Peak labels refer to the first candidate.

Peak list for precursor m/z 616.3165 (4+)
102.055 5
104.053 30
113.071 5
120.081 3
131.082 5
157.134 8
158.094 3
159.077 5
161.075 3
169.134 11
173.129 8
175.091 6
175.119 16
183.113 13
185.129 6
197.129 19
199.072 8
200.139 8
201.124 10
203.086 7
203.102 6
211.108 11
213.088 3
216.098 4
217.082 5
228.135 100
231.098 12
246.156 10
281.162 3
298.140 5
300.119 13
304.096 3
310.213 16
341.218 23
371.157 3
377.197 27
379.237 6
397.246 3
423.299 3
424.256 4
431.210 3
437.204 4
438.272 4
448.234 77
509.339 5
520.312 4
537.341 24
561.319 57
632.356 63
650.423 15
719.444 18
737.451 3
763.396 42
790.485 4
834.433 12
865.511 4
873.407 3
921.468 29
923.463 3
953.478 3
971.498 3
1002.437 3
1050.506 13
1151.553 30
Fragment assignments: 228.135 = b2; 448.234 = y4; 632.356 = y6; 561.319 = y5; 763.396 = y7; 104.053 = imm(M); 1151.553 = y11; 921.468 = y9; 377.197 = y3; 537.341 = b5; 341.218 = b3; 197.129 = internal PV; 719.444 = b7-H2O; 175.119 = y1; 310.213 = internal IPV; 650.423 = b6; 183.113 = internal IS-H2O; 1050.506 = y10; 834.433 = y8; 231.098 = internal TE; 169.134 = internal PV-CO; 211.108 = b2-NH3; 201.124 = internal IS; 246.156 = y2; 157.134 = internal AI-CO; 200.139 = a2; 199.072 = internal DT-H2O; 173.129 = internal IS-CO; 203.086 = internal AM; 203.102 = internal TE-CO; 185.129 = internal AI; 175.091 = internal AM-CO; 102.055 = imm(E); 159.077 = internal SA; 131.082 = internal SA-CO; 217.082 = internal DT; 216.098 = internal SAG; 520.312 = b5-NH3; 438.272 = b4; 865.511 = b9; 424.256 = internal NIPV; 790.485 = b8-H2O; 397.246 = internal PVIS; 737.451 = b7; 423.299 = internal IPVI; 304.096 = internal GMD; 281.162 = y5^2; 431.210 = y4-NH3; 158.094 = y1-NH3; 213.088 = internal TE-H2O
Assignment: LNIPVISAGMDTVTESAMAIAMAR 99%
PTMs: none
Molecular formula: C104H180N28O34S3
Error: -0.4 ppm
Matched intensity: 93%
Backbone bonds with an ion: 18 of 23
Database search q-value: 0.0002
Protein match: Inosine-5'-monophosphate dehydrogenase (guaB, P21879)
Protein's organism: Bacillus subtilis
Measured neutral mass: 2461.237 Da
Residues whose order the peaks leave open: L1-N2, A8-G9, M10-V13

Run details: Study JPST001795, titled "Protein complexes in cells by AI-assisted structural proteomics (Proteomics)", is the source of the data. Species of origin: Bacillus subtilis subsp. subtilis str. 168. Cells lysed with lysozyme and sonication, proteins precipitated with chloroform/methanol, reduced, alkylated with acrylamide and digested with LysC/trypsin, then cleaned on C18 StageTips; 90 min reversed-phase nanoLC on a Q Exactive HF with HCD. Sample conditions: strain: 168. Digestion was done with trypsin.